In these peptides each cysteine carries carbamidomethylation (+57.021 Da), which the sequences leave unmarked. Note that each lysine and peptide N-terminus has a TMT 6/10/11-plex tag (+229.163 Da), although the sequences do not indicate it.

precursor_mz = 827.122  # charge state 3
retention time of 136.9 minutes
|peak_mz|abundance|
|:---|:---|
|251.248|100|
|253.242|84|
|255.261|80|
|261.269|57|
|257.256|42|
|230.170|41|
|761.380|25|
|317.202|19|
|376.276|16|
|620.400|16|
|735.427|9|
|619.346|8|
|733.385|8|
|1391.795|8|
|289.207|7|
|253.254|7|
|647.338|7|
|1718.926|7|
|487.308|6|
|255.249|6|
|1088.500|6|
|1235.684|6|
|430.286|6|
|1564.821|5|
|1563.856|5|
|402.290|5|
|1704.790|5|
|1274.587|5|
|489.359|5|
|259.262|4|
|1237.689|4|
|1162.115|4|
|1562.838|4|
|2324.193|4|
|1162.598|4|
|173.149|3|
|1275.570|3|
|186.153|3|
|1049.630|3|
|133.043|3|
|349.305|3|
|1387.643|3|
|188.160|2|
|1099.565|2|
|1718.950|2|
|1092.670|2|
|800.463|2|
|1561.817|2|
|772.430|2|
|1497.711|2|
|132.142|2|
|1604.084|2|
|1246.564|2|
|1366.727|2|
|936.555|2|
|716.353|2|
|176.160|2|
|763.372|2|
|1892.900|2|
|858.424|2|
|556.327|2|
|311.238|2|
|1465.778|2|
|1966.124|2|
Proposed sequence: SLGCNPTEGELKDMIK (0.99)
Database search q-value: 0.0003 | Source protein: Calmodulin (MGAL_10B057625, A0A8B6GK23) | Protein positions: 39-54 | Species: Mytilus galloprovincialis | Neutral mass: 2478.344 Da
Marked peaks: 133.043 -> Imm-C(cam), 230.170 -> whole tag, 289.207 -> a(1), 317.202 -> b(1), 376.276 -> y(1), 402.290 -> a(2), 430.286 -> b(2), 487.308 -> b(3), 489.359 -> y(2), 619.346 -> a(4), 620.400 -> y(3), 647.338 -> b(4), 733.385 -> a(5), 735.427 -> y(4), 761.380 -> b(5), 1274.587 -> b(10)

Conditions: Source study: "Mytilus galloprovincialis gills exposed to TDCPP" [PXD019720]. The analysed material came from Mytilus galloprovincialis. Recorded for this sample: run type: fraction series; material: gills; mixed conditions: control, solvent control (acetone) and TDCPP 10 µg/L at 7 and 28 days; extract: high pH reversed-phase peptide fraction; fraction: fraction 5. Digested with trypsin. The spectra were recorded on LTQ Orbitrap Elite.